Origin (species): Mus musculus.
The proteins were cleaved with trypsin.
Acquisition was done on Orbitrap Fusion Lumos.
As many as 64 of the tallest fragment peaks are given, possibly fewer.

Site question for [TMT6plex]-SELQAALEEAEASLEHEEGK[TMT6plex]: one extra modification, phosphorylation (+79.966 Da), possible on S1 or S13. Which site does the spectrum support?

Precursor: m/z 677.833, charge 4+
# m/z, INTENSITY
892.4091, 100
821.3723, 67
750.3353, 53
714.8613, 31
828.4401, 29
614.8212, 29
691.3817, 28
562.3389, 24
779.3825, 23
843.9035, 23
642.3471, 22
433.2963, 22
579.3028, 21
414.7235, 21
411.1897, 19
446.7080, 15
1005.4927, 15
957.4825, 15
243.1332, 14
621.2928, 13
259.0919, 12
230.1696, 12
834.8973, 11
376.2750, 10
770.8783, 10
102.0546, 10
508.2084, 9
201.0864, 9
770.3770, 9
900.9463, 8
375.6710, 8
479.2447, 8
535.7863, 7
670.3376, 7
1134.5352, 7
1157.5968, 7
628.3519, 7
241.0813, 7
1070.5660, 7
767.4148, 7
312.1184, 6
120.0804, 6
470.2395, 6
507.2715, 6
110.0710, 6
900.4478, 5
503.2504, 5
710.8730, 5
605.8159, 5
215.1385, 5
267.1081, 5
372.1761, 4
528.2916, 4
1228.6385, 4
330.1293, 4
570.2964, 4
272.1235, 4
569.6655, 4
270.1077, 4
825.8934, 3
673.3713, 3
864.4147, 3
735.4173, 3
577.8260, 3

A modification at S1 accounts for y9++ at 614.8212, y11++ at 714.8613 and y12++ at 779.3825, whereas one at S13 does not. The modification is on S1: [TMT6plex]-S[Phospho]ELQAALEEAEASLEHEEGK[TMT6plex].

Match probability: 95%
Interpreted peaks:
102.0546	immonium E
110.0710	immonium H
201.0864	internal-EA
215.1385	internal-EL-CO
230.1696	intact tag
241.0813	internal-EE-H2O
243.1332	internal-EL
259.0919	internal-EE
267.1081	internal-EH
272.1235	internal-AEA
312.1184	internal-EEA-H2O
330.1293	internal-EEA
372.1761	internal-LEE
376.2750	y1
414.7235	y5++
433.2963	y2
470.2395	y6-H2O++
479.2447	y6++
535.7863	y7++
562.3389	y3
570.2964	y8-H2O++
579.3028	y8++
605.8159	y9-H2O++
614.8212	y9++
670.3376	y10-H2O++
673.3713	y4-H2O
691.3817	y4
714.8613	y11++
770.3770	y12-H2O++
770.8783	y12-H2O++ isotope
779.3825	y12++
828.4401	y5
834.8973	y13-H2O++
843.9035	y13++
900.4478	y14++
900.9463	y14++ isotope
957.4825	y6
1005.4927	b7-NH3
1070.5660	y7
1134.5352	b8-NH3
1157.5968	y8
1228.6385	y9